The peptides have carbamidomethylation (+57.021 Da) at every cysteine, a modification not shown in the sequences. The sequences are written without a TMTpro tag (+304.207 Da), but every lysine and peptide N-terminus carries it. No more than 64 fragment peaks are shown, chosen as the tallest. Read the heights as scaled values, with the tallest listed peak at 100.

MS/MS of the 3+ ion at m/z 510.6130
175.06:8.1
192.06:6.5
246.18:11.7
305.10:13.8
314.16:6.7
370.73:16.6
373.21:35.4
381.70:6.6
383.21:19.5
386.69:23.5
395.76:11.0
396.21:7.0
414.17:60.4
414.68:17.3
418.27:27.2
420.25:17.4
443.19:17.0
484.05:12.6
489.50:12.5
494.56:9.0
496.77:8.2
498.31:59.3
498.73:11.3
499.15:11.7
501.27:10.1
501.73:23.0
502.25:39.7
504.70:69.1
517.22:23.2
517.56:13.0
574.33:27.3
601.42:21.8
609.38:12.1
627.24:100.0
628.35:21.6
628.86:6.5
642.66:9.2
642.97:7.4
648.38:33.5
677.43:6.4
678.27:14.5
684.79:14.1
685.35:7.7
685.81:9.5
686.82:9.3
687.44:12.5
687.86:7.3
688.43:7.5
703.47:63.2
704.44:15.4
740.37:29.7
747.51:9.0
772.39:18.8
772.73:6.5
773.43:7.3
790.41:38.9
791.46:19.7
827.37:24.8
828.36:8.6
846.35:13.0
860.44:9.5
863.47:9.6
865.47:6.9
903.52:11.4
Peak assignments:
y1 175.06
y2 246.18
y3 383.21
y3 2+ 192.06
y4 498.31
y5 627.24
y5 2+ 314.16
y6 740.37
y6 2+ 370.73
y7 827.37
y7 2+ 414.17
b1 418.27
b3 574.33
b4 703.47
b5 790.41
b5 2+ 395.76
b6 903.52
b9 2+ 642.97
b10 2+ 678.27
b4-H2O 685.35
b5-H2O 772.39
b5-H2O 2+ 386.69
b7 2+ or b2 517.22
parent-H2O 3+ 504.70
y5 iso1 628.35
b4 iso1 704.44
b5 iso1 791.46
y7 iso1 828.36
Proposed peptide: LVGESLEDHAR
Posterior probability: 0.99
PTMs: only the fixed ones; Calculated monoisotopic mass: 1528.8170 Da; Cleavages seen: 9 of 10; Protein: ATP synthase subunit b (atpF, A0A291QGD3)

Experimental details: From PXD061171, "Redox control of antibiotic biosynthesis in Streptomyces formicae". Sample from Streptomyces formicae. The sample: material: whole-cell biomass; medium: SFM agar; time: 5 days growth. Digestion of the proteins employed trypsin. The instrument in this experiment was Orbitrap Eclipse; ions were fragmented by CID. Fragment tolerance: 0.5 m/z.